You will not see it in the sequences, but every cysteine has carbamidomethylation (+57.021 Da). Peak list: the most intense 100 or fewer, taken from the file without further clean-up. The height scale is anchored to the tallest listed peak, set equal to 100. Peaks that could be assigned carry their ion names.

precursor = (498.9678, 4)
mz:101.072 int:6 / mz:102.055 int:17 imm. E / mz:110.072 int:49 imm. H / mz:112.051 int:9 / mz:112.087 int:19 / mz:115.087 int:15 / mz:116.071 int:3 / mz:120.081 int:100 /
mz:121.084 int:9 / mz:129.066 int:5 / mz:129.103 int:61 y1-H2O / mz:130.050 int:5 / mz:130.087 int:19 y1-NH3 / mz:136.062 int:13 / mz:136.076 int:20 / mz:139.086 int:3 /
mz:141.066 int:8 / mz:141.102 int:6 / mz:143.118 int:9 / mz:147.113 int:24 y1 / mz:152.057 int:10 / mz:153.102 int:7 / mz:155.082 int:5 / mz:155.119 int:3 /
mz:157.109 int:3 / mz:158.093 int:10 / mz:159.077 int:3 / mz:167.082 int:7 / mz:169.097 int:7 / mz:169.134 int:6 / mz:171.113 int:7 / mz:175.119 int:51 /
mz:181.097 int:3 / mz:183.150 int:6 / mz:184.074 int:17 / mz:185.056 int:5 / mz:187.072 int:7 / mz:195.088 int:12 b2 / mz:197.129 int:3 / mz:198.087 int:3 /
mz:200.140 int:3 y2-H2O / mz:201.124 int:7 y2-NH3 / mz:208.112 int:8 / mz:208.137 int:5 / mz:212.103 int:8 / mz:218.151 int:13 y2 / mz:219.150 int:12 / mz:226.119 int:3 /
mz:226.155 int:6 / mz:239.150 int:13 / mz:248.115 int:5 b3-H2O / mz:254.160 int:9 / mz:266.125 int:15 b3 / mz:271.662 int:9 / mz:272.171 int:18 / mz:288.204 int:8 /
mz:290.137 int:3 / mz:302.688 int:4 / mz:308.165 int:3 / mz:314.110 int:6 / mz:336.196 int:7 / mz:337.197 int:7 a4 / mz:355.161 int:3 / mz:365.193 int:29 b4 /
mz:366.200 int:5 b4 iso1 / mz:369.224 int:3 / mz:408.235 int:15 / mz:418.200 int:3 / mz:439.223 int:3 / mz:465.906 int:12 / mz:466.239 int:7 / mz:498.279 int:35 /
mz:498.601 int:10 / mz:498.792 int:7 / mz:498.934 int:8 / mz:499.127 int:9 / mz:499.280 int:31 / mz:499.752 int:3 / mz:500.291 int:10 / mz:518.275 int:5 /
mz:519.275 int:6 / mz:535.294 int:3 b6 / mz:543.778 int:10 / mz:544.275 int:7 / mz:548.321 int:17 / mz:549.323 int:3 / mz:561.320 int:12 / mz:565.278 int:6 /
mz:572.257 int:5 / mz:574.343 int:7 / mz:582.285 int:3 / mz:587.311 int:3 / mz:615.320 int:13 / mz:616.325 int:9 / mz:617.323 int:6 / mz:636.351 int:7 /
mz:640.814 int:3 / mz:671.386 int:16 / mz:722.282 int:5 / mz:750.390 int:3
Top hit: HGAVLGEGDS[Phospho]DDEDKAVAK
Confidence: probable, 90%
Monoisotopic mass: 1991.8473 Da
Mass error: -2.6 ppm
Matched intensity: 25%
Bonds covered: 6 of 18
Precursor neutral mass: 1991.842 Da

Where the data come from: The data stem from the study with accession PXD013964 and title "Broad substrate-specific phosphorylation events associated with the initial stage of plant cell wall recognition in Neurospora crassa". Organism: Neurospora crassa. Recorded for this sample: strain: FGSC 2489; genotype: wild type; medium: Vogel's salts, pre-grown on 2% sucrose; treatment: D-xylose; dose: 2 mM; time: 2 minute; extract: IMAC phosphopeptide enrichment. Cleavage enzyme: trypsin. Acquired on Q Exactive.